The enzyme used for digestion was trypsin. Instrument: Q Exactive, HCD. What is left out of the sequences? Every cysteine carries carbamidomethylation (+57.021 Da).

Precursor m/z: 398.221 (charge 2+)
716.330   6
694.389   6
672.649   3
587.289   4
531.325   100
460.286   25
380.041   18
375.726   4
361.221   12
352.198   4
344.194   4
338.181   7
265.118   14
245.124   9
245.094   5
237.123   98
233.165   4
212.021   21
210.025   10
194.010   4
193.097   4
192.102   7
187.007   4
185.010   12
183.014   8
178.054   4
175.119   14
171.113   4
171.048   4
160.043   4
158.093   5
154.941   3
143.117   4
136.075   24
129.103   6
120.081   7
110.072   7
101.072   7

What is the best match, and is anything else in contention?
TYAVVSR (99%)

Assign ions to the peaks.
136.075 [imm Y], 143.117 [int AV-28], 158.093 [y1-17], 171.113 [int AV], 175.119 [y1], 237.123 [a2], 245.124 [y2-17], 265.118 [b2], 344.194 [y3-17], 361.221 [y3], 460.286 [y4], 531.325 [y5], 694.389 [y6]

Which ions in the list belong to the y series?
y1, y3, y4, y5 and y6.

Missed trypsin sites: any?
Missed sites: 0.